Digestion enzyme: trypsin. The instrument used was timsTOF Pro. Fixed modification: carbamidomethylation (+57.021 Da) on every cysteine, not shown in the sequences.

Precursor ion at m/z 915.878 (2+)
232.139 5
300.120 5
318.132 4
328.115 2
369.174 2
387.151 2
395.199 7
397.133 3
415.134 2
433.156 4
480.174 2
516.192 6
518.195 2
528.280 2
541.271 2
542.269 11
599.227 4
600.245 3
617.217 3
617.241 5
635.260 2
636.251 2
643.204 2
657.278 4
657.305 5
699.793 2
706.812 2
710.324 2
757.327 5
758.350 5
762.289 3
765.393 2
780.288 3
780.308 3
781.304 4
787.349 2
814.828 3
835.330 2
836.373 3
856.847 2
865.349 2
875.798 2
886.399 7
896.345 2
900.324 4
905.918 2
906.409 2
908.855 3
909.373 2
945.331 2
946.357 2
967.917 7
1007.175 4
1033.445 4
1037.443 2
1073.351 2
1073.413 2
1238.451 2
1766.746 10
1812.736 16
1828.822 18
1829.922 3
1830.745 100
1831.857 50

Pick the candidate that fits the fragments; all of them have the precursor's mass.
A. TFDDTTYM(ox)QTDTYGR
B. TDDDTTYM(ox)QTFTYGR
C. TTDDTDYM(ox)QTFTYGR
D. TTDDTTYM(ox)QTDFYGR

The peptide is TTDDTTYM(ox)QTDFYGR (D).

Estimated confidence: secure
Assigned peaks: y2 = 232.139; b3-18 = 300.120; b3 = 318.132; y3 = 395.199; b4 = 433.156; b5-18 = 516.192; y4 = 542.269; b6-18 = 617.241; b6 = 635.260; y5 = 657.305; y11^2+ = 699.793; y12^2+ = 757.327; y6 = 758.350; b7-18 = 780.308; y13^2+ = 814.828; y14-17^2+ = 856.847; y14^2+ = 865.349; y7 = 886.399; y8 = 1033.445; b9 = 1073.413; prec = 1830.745